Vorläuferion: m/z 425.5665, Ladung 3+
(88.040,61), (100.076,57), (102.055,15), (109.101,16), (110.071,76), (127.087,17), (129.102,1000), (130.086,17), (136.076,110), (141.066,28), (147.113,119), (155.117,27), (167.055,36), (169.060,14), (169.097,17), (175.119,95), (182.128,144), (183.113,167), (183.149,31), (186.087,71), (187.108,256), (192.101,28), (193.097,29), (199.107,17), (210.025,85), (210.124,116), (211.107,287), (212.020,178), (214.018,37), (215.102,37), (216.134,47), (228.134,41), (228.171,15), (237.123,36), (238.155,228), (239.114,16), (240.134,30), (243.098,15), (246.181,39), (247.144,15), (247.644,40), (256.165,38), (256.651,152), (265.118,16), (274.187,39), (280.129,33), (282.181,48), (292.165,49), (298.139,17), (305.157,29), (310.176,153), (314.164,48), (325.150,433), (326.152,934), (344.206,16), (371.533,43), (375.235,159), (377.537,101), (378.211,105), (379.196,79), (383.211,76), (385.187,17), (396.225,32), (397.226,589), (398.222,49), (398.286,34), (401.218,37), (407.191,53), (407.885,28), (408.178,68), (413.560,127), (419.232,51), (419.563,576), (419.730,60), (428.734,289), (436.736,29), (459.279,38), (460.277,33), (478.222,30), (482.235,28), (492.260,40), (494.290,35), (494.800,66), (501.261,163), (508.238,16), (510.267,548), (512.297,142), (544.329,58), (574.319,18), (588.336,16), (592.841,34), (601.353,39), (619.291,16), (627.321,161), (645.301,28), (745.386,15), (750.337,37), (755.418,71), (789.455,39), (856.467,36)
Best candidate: [Formyl]-VKYTKDHTVR
Assignment confidence: 0.75
Competing matches: VK[Formyl]YTKDHTVR (prob. 0.10); something else (prob. 0.15)
Localization is not certain.
From protein: Transcription intermediary factor 1-beta (TRIM28, Q13263) | Position in protein: 184-193 | Observed mass: 1273.678 Da
Fragment annotation, taking the likeliest candidate:
88.040 immonium D
100.076 a1
110.071 immonium H
136.076 immonium Y
175.119 y1
228.171 a2
238.155 b2-H2O
247.644 y4-H2O 2+
256.165 b2
256.651 y4 2+
274.187 y2
305.157 y5-H2O 2+
314.164 y5 2+
375.235 y3
378.211 y6 2+
383.211 y9 3+
401.218 b3-H2O
419.232 b3
419.563 prec-H2O 3+
419.730 y7-H2O 2+
428.734 y7 2+
482.235 internal TKDH
501.261 b8 2+
508.238 internal YTKD
510.267 y8 2+
512.297 y4
574.319 y9 2+
627.321 y5
745.386 b6-H2O
755.418 y6
856.467 y7

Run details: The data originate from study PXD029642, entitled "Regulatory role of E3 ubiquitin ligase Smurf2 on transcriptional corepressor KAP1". Taxon: Homo sapiens. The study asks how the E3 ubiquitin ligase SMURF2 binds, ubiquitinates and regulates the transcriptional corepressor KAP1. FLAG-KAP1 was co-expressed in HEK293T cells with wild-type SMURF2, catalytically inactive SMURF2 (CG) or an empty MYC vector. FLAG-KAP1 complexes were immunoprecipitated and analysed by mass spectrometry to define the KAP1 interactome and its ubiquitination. Conditions of this sample: strain: HEK293T; material: cells; genotype: FLAG-KAP1 overexpression. Cleavage enzyme: trypsin. Setup: Q Exactive, HCD.